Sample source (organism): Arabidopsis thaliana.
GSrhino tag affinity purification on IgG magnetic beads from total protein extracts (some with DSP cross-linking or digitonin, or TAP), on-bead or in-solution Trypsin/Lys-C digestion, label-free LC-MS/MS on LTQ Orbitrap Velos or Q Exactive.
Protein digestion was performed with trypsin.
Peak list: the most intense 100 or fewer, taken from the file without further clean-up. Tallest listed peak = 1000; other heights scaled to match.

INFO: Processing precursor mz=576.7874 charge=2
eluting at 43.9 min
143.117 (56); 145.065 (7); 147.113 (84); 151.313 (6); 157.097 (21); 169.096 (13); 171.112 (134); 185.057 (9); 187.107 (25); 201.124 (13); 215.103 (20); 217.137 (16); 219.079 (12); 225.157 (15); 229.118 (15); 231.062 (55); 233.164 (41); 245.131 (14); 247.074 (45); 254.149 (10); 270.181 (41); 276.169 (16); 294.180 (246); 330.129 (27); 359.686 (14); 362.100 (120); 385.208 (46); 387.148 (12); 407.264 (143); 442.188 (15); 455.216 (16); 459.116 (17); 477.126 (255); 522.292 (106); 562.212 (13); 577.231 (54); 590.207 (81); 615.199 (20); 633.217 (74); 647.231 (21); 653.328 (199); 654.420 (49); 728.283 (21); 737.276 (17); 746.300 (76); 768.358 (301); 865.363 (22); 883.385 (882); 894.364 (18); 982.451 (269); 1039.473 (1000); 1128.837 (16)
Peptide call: LGVDDMDIFK
Estimated confidence: 90%
PTMs: none
Chemical formula: C51H81N11O17S
Precursor error: +6.1 ppm
Bond coverage: 9 of 9
Neutral mass: 1151.560 Da
Specificity: one end was not made by the enzyme
Stretches of unproven order: none
Fragment ions: 1039.47: y9, 883.39: y7, 768.36: y6, 982.45: y8, 477.13: internal-DDMD, 294.18: y2, 653.33: y5, 407.26: y3, 171.11: b2, 362.10: internal-DDM, 522.29: y4, 147.11: y1, 746.30: b7, 143.12: a2, 231.06: internal-DD, 385.21: b4, 247.07: internal-DM, 270.18: b3, 330.13: internal-VDD, 187.11: internal-VD-CO, 157.10: internal-GV, 215.10: internal-VD, 276.17: y2-H2O, 229.12: internal-DI, 201.12: internal-DI-CO, 387.15: internal-GVDD, 219.08: internal-DM-CO